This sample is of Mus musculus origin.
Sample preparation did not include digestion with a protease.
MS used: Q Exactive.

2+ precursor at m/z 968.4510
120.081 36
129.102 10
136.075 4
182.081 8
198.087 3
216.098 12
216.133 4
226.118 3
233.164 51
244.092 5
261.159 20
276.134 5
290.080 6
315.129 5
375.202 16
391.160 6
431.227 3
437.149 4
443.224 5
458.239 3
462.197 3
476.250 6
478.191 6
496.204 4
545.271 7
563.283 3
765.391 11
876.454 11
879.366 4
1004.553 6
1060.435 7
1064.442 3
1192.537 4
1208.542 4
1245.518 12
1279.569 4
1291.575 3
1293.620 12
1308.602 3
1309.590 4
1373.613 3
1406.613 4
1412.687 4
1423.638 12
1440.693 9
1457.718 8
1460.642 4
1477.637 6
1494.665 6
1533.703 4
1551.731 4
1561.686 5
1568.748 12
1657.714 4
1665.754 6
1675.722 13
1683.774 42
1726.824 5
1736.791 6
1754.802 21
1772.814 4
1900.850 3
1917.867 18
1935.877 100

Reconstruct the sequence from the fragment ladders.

Precursor m/z = 968.4510, charge = 2+, neutral mass = 1934.887 Da.

In the y series, reading runs from the C-terminus and begins at water plus a proton (19.018):
y1 182.081: +163.063 = Y
y(n) 496.204: +314.123 = a gap (could be Q + W, in either order)
y(n) 1060.435: +564.231 = an unresolved gap
y(n) 1245.518: +185.083 = a gap (could be A + N, or G + Q, in either order)
y(n) 1373.613: +128.095 = K
y(n) 1460.642: +87.029 = S
y(n) 1561.686: +101.044 = T
y(n) 1675.722: +114.036 = N
Delta (MH+ - last y): 260.17 = an unresolved gap

Beginning at a proton (1.007), read the b ions from the N-terminus:
b2 261.159: +260.152 = a gap (could be F + L/I, in either order)
b3 375.202: +114.043 = N
b4 476.250: +101.048 = T
b5 563.283: +87.033 = S
b(n) 876.454: +313.171 = an unresolved gap
b(n) 1004.553: +128.099 = K
b(n) 1293.620: +289.067 = a gap (could be C(+57.02) + E, in either order)
b(n) 1440.693: +147.073 = F
b(n) 1568.748: +128.055 = Q
b(n) 1683.774: +115.026 = D
b(n) 1754.802: +71.028 = A
Step from the final b ion to the whole peptide (MH+ - H2O): 163.08 = Y

The steps fix {260.152}NTSK{185.083}K{289.067}FQDAY, where a mass stands for residues that they leave open.

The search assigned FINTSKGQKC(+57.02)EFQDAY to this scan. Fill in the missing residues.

Gap 260.152 -> FI (260.152)
Gap 185.083 -> GQ (185.080)
Gap 289.067 -> C(+57.02)E (289.073)
Its calculated mass is 1934.883 Da, and the precursor gives 1934.887.

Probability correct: 99%
Annotation: 120.081 is imm F | 136.075 is imm Y | 182.081 is y1 | 198.087 is internal-NT-H2O | 216.098 is internal-NT | 216.133 is internal-SK | 233.164 is a2 | 244.092 is internal-QD | 261.159 is b2 | 276.134 is internal-FQ | 290.080 is internal-C(+57.02)E | 315.129 is internal-QDA | 375.202 is b3 | 391.160 is internal-FQD | 431.227 is internal-NTSK | 437.149 is internal-C(+57.02)EF | 458.239 is b4-H2O | 462.197 is internal-FQDA | 476.250 is b4 | 478.191 is y4-H2O | 496.204 is y4 | 545.271 is b5-H2O | 563.283 is b5 | 876.454 is b8 | 1004.553 is b9 | 1060.435 is y8 | 1245.518 is y10 | 1293.620 is b11 | 1373.613 is y11 | 1412.687 is a12 | 1440.693 is b12 | 1460.642 is y12 | 1551.731 is b13-NH3 | 1561.686 is y13 | 1568.748 is b13 | 1657.714 is y14-H2O | 1665.754 is b14-H2O | 1675.722 is y14 | 1683.774 is b14 | 1726.824 is a15 | 1736.791 is b15-H2O | 1754.802 is b15 | 1935.877 is p